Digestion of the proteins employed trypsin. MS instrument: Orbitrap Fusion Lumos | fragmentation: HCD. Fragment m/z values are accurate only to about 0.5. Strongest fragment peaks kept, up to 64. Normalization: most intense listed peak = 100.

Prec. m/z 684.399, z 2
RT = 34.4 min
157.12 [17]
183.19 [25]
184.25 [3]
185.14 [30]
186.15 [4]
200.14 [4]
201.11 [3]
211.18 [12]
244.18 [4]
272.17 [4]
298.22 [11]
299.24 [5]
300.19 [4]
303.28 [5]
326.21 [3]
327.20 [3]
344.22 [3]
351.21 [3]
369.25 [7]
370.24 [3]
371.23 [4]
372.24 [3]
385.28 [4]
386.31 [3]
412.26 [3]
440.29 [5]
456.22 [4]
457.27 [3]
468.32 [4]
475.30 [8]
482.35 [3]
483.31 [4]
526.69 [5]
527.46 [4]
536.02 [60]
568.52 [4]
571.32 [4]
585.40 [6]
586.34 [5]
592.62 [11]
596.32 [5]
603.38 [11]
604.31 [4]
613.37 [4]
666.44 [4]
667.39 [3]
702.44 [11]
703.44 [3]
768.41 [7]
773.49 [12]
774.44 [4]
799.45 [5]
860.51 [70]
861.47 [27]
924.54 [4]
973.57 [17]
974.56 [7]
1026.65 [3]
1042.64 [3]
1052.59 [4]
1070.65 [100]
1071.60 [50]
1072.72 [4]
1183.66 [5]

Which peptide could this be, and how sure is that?
AIIPISAVQGDGVK
Posterior probability: 99%

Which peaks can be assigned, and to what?
303.28: y3; 475.30: y5; 603.38: y6; 702.44: y7; 773.49: y8; 860.51: y9; 973.57: y10; 1070.65: y11; 536.02: y11^2+; 1183.66: y12; 592.62: y12^2+; 185.14: b2; 298.22: b3; 666.44: b7; 585.40: y6-H2O; 1052.59: y11-H2O; 157.12: a2; 604.31: y6 iso1; 703.44: y7 iso1; 774.44: y8 iso1; 861.47: y9 iso1; 974.56: y10 iso1; 1071.60: y11 iso1